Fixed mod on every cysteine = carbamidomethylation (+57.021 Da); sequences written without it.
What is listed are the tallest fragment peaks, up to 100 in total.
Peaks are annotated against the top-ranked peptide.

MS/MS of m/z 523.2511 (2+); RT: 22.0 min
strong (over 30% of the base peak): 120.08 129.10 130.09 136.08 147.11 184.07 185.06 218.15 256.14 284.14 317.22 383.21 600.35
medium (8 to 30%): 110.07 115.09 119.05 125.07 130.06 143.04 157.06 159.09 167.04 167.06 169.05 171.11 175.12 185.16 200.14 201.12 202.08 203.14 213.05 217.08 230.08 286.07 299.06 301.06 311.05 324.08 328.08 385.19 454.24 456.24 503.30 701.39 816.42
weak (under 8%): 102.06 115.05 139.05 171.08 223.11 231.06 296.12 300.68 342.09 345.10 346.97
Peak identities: y1 +K (147.11) | y2 +A (218.15) | y3 +V (317.22) | y4 +W (503.30) | y5 +P (600.35) | y5^2 (300.68) | y6 +T (701.39) | y7 +D (816.42) | b2 +ND (230.08) | b3 +D (345.10) | y1-H2O (129.10) | y1-NH3 (130.09) | y2-H2O (200.14) | y2-NH3 (201.12) | b2-NH3 (213.05) | b3-NH3 (328.08) | a2 (202.08) | int(PWV) (383.21) | int(TPW) (385.19) | int(PWVA) (454.24) | imm(W) (159.09)
ID: NDDTPWVAK
Certainty: high, 99%
Modified residues: none
Theoretical neutral mass: 1044.4876 Da
Intensity explained: 46%
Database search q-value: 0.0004
Measured neutral mass: 1044.488 Da

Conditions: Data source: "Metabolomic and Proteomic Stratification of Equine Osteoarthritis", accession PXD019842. The biological source of the sample is Equus caballus. Synovial fluid treated with hyaluronidase and filtered; native or ProteoMiner-depleted; trypsin (plus Lys-C for depleted) digestion; nanoLC Q Exactive, 60, 90 or 120 min gradients. Recorded for this sample: material: synovial fluid; extract: ProteoMiner depleted. Digestion of the proteins employed trypsin. Tandem mass spectra were obtained on Q Exactive.